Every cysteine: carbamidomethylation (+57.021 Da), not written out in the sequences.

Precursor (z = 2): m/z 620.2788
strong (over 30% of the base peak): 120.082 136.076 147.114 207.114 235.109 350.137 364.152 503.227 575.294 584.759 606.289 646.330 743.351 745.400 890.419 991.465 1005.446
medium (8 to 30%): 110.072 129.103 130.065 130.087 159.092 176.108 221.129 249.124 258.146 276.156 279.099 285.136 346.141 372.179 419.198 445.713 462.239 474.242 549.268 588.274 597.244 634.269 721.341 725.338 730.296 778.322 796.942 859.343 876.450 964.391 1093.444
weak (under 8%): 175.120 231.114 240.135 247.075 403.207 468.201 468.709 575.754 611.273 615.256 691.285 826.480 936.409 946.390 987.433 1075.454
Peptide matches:
1. AYDFHGSWEK - secure
Mods: none
Explained intensity: 68%
Bond coverage: 9 of 9
Protein's organism: Homo sapiens
Measured neutral mass: 1238.543 Da
Stretches of unproven order: none
Fragment annotation: 147.114 y1, 276.156 y2, 462.239 y3, 549.268 y4, 606.289 y5, 743.351 y6, 372.179 y6(2+), 890.419 y7, 445.713 y7(2+), 1005.446 y8, 503.227 y8(2+), 584.759 y9(2+), 235.109 b2, 350.137 b3, 634.269 b5, 691.285 b6, 778.322 b7, 964.391 b8, 1093.444 b9, 129.103 y1-H2O, 130.087 y1-NH3, 258.146 y2-H2O, 588.274 y5-H2O, 725.338 y6-H2O, 987.433 y8-H2O, 575.754 y9-H2O(2+), 946.390 b8-H2O, 207.114 a2, 936.409 a8, 611.273 p-H2O(2+), 279.099 int YD, 285.136 int FH, 468.201 int HGSW, 110.072 Imm-H, 120.082 Imm-F, 136.076 Imm-Y, 159.092 Imm-W

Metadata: The analysed material came from Homo sapiens. Fragmentation: HCD.